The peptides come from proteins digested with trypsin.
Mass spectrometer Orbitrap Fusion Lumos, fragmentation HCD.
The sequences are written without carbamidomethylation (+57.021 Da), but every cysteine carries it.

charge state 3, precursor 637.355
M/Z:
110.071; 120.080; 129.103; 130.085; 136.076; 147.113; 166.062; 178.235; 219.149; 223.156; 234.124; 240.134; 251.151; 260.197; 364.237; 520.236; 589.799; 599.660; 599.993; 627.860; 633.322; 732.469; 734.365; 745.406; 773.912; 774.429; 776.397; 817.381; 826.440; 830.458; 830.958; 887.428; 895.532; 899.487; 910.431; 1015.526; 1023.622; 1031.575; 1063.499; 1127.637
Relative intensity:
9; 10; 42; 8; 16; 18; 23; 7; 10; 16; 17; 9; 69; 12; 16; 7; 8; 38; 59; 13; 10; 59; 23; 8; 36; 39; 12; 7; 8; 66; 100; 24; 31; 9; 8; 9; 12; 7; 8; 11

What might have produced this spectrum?
IHIGSSYEKYPLYVLK - secure

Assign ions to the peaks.
110.071 = imm H, 129.103 = y1-18, 130.085 = y1-17, 136.076 = imm Y, 147.113 = y1, 223.156 = a2, 251.151 = b2, 260.197 = y2, 364.237 = b3, 589.799 = b10(2+), 599.660 = y15(3+), 599.993 = y15(3+) iso1, 732.469 = y6, 745.406 = y12(2+), 773.912 = y13(2+), 776.397 = b13(2+), 830.458 = y14(2+), 830.958 = y14(2+) iso1, 887.428 = b8, 895.532 = y7, 1015.526 = b9, 1023.622 = y8